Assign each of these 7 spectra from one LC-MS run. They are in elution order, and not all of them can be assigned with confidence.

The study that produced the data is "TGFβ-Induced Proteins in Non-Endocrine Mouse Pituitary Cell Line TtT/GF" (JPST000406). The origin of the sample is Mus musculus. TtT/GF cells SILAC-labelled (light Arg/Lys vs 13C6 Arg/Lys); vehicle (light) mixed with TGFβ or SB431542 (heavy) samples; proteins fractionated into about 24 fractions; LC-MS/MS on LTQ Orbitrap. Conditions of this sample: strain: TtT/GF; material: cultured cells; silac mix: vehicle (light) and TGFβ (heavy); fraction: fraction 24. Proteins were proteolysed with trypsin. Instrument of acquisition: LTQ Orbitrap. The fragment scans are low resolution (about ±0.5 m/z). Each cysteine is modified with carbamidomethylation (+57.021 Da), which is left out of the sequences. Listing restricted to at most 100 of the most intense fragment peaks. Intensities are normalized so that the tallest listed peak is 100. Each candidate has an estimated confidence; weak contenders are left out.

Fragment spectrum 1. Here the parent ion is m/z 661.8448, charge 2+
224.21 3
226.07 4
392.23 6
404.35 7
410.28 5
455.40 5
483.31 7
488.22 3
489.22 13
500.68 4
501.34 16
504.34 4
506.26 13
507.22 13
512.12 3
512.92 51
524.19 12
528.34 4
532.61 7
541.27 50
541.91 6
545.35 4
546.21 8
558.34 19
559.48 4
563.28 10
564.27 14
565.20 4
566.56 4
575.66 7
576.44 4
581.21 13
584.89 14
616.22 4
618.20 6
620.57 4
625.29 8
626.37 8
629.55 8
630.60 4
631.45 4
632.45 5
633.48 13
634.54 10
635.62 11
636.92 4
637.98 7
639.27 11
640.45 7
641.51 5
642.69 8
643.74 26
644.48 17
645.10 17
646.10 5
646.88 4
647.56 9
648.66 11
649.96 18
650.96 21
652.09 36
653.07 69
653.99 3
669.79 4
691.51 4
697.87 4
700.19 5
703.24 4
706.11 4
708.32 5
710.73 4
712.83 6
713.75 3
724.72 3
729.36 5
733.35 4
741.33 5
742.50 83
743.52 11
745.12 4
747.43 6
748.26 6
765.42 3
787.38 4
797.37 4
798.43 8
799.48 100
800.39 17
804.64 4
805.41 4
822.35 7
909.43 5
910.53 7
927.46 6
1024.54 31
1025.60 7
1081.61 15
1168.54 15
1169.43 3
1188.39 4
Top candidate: GPSGPQGPSGPPGPK(+6.02)
ID confidence: secure
PTMs: a heavy SILAC label on K15; Precursor error: +2.2 ppm; Bonds covered: 10 of 14
Annotation: y4 404.35; y5-H2O 483.31; y5 501.34; b6-H2O 506.26; y11++ 512.92; b6 524.19; y12++ or y6-NH3 541.27; y6 558.34; y6 iso1 559.48; b7-H2O 563.28; b7-NH3 564.27; b7-NH3 iso1 565.20; b7 581.21; y13++ 584.89; y14++ 633.48; p-H2O++ 653.07; y8 742.50; y8 iso1 743.52; b9-H2O 747.43; b9-NH3 748.26; b9 765.42; y9 799.48; y9 iso1 800.39; b10-NH3 805.41; b10 822.35; y10-H2O 909.43; y10-NH3 910.53; y10 927.46; y11 1024.54; y11 iso1 1025.60; y12 1081.61; y13 1168.54; y13 iso1 1169.43

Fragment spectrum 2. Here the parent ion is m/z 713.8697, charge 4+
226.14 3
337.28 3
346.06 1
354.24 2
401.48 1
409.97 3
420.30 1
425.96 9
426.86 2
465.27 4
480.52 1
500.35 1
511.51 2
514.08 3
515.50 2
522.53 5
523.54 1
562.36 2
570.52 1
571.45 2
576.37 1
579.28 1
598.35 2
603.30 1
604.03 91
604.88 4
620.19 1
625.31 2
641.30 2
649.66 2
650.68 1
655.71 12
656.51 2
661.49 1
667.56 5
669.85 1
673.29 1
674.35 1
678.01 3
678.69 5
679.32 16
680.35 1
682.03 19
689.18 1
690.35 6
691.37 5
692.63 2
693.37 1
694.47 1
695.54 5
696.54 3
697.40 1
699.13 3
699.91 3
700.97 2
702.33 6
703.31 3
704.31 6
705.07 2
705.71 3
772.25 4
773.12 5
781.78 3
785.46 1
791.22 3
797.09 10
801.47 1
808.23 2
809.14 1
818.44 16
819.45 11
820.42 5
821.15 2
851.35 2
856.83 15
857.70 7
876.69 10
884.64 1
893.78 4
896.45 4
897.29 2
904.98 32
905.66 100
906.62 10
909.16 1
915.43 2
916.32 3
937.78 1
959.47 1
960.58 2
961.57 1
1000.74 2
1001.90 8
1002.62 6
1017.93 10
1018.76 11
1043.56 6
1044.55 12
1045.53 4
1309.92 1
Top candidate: KPPAAPQQPQPPAPHPPQHPQ(+0.98)NQAHR
ID confidence: uncertain
Alternative assignments: KPPAAPQQPQPPAPHPPQ(+0.98)HPQNQAHR [outside chance]; KPPAAPQQPQPPAPHPPQHPQN(+0.98)QAHR [outside chance]
Too few site-determining ions to place the modification firmly.
Annotation (first sequence): b2 226.14; b5 465.27; y16+++ 604.03; y11++ 655.71; y18+++ 679.32; b7 690.35; y13++ 773.12; y21+++ 797.09; b8 818.44; b8 iso1 819.45; y15++ 856.83; y24+++ 876.69; y16++ 905.66; b9 915.43; y18++ 1017.93; b10 1043.56

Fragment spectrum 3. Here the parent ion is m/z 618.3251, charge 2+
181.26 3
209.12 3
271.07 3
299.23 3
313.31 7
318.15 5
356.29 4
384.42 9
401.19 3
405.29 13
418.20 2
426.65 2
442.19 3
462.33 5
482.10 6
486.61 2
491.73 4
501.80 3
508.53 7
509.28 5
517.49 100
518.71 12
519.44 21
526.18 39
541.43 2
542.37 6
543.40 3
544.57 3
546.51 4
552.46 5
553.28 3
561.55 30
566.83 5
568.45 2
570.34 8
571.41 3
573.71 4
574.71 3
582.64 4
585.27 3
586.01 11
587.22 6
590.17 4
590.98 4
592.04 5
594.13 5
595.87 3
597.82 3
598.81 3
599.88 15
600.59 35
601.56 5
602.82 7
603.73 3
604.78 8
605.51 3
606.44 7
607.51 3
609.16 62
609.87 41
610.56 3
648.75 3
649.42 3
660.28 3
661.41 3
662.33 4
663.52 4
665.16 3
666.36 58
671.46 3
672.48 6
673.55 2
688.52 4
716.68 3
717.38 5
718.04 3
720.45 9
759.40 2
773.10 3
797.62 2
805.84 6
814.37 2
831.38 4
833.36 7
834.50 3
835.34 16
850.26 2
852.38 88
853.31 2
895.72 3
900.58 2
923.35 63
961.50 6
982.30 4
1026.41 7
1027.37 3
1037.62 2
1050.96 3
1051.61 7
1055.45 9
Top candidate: LAQAWFNSHR(+6.02)
ID confidence: secure
PTMs: a heavy SILAC label on R10; Precursor error: +4.3 ppm; Bonds covered: 8 of 9
Annotation: y1 181.26; b3 313.31; y2 318.15; a4 356.29; b4 384.42; y3 405.29; y8-H2O++ 517.49; y4 519.44; y8++ 526.18; b5 570.34; b5 iso1 571.41; p-H2O++ 609.16; y5 666.36; b6 717.38; b7 831.38; y6-NH3 835.34; y6 852.38; y6 iso1 853.31; y7 923.35; b9-H2O 1037.62; y8 1051.61; b9 1055.45

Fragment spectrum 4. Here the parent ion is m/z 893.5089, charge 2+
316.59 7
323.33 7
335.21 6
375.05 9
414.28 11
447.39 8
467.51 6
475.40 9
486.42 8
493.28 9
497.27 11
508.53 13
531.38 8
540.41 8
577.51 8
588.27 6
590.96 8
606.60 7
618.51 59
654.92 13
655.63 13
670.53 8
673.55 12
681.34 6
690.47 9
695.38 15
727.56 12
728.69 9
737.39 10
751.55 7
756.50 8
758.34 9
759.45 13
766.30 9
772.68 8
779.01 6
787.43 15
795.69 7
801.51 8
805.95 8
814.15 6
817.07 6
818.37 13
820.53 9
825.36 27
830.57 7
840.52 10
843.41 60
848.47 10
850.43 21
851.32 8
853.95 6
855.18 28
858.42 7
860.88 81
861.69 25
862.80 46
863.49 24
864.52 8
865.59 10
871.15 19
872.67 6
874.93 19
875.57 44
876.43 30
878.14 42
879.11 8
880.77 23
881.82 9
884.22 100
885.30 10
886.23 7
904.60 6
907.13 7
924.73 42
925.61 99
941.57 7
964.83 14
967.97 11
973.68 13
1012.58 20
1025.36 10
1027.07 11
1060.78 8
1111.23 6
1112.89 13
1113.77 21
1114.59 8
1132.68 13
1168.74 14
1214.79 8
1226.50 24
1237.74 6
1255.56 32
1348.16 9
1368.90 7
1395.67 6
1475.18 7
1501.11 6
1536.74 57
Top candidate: ALSSGGSITSPPLSPALPK(+6.02)
ID confidence: secure
PTMs: a heavy SILAC label on K19; Precursor error: +3.0 ppm; Bonds covered: 8 of 18
Annotation: y5 531.38; y6 618.51; b8 673.55; b9-H2O 756.50; y17++ 801.51; b10-H2O 843.41; p-H2O++ 884.22; y9 925.61; y10 1012.58; y11 1113.77; y11 iso1 1114.59; b13 1168.74; y12 1226.50; b14-H2O 1237.74; b14 1255.56; a16 1395.67; b17 1536.74

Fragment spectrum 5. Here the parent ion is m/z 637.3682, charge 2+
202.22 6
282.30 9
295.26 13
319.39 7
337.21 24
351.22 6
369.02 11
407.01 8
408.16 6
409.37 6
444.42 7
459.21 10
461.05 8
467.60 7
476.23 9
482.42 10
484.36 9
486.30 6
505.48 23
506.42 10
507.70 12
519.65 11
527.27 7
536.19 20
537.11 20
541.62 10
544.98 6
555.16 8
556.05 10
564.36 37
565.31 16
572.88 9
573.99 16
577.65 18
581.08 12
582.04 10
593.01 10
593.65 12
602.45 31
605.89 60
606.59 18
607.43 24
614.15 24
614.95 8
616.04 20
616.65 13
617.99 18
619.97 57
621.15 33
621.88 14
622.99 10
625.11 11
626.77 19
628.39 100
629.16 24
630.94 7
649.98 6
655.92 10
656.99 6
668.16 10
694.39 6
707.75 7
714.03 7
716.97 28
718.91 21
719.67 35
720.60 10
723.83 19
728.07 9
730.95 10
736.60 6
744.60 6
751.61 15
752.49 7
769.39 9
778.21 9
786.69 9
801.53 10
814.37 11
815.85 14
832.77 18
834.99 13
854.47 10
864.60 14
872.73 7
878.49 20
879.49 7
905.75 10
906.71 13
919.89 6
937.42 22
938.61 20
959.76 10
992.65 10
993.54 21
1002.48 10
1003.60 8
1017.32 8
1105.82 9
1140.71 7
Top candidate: APLSWLTPAPSK(+6.02)
ID confidence: secure
PTMs: a heavy SILAC label on K12; Precursor error: +3.5 ppm; Bonds covered: 6 of 11
Annotation: b3 282.30; y3 337.21; b4-H2O 351.22; b4 369.02; y5 505.48; y5 iso1 506.42; a5 527.27; b5 555.16; p-H2O++ 628.39; y7 719.67; y7 iso1 720.60; b7 769.39; b9 937.42; y9 992.65; y10 1105.82

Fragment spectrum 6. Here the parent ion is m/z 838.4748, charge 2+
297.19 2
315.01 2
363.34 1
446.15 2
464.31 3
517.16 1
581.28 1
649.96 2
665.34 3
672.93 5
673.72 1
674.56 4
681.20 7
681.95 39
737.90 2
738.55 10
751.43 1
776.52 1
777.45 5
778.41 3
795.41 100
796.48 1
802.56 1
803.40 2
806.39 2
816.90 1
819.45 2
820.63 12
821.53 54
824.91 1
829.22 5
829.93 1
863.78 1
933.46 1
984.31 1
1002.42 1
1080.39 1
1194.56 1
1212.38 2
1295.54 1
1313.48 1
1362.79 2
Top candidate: ISLPGQM(+15.99)TGTPITPLK(+6.02)
ID confidence: probable
PTMs: oxidation on M7 and a heavy SILAC label on K16; Precursor error: +1.7 ppm; Bonds covered: 4 of 15
Annotation: y4-H2O 446.15; y4 464.31; y13-H2O++ 672.93; y6 674.56; y13++ 681.95; y14++ 738.55

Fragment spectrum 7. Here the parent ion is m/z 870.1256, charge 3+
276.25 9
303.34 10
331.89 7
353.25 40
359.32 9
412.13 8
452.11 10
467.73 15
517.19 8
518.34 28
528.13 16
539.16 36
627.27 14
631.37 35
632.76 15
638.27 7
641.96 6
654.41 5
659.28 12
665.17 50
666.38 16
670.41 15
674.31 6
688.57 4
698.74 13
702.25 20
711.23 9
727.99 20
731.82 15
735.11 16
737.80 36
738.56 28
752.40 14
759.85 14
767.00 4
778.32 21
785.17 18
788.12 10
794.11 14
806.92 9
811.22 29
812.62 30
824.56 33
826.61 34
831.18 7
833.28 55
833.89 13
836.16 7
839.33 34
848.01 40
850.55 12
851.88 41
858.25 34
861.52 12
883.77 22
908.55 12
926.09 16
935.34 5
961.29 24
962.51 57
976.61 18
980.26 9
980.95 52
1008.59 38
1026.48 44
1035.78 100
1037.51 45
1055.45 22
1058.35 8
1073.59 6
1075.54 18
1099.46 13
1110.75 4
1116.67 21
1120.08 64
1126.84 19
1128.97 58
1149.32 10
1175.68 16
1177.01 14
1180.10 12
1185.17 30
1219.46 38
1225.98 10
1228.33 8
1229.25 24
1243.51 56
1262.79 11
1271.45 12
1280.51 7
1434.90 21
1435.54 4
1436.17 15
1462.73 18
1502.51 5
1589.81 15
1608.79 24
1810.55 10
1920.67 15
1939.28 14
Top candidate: YSVWIGGSILASLSTFQQMWISK(+6.02)
ID confidence: secure
PTMs: a heavy SILAC label on K23; Precursor error: +1.8 ppm; Bonds covered: 13 of 22
Annotation: y3 353.25; b4-H2O 518.34; y4 539.16; y10++ or b5-H2O 631.37; y5 670.41; b13++ 674.31; y12++ 731.82; y13++ 767.00; b16-H2O++ 833.28; b8 850.55; y7-H2O 908.55; b18-H2O++ 961.29; y18++ 980.95; b19-H2O++ 1026.48; b19++ 1035.78; y19++ 1037.51; y8-H2O 1055.45; y8 1073.59; b20++ 1128.97; y21++ 1180.10; b21++ 1185.17; b14 1434.90